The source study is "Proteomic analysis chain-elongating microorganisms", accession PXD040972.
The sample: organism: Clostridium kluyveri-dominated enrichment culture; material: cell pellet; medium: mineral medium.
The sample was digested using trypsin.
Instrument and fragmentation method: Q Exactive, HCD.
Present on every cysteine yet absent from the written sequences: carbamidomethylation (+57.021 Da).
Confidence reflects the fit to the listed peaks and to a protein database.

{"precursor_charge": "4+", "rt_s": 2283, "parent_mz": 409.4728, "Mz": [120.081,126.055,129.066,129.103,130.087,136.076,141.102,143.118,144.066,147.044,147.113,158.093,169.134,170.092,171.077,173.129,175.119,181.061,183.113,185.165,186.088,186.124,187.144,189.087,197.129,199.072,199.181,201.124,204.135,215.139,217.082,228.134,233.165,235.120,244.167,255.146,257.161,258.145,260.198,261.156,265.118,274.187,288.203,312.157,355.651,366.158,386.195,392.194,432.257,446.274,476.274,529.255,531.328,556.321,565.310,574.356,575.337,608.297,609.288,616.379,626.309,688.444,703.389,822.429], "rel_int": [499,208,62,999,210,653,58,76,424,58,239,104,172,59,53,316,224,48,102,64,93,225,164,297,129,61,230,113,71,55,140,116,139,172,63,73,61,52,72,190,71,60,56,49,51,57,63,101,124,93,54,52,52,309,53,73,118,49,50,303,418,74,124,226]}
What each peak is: y1 = 147.113 | y2 = 261.156 | y3 = 392.194 | y4 = 529.255 | y5 = 626.309 | y7 = 822.429 | b2 = 217.082 | y1-H2O = 129.103 | y1-NH3 = 130.087 | y5-NH3 = 609.288 | b2-H2O = 199.072 | b3-H2O = 312.157 | a2 = 189.087 | int AGK = 257.161 | int PHM = 366.158
Call: DTILNAGKPVPHMNK (confidence 99%)
Mods: none
Theoretical neutral mass: 1633.8610 Da
Precursor error: +0.7 ppm
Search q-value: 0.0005
Precursor neutral mass: 1633.862 Da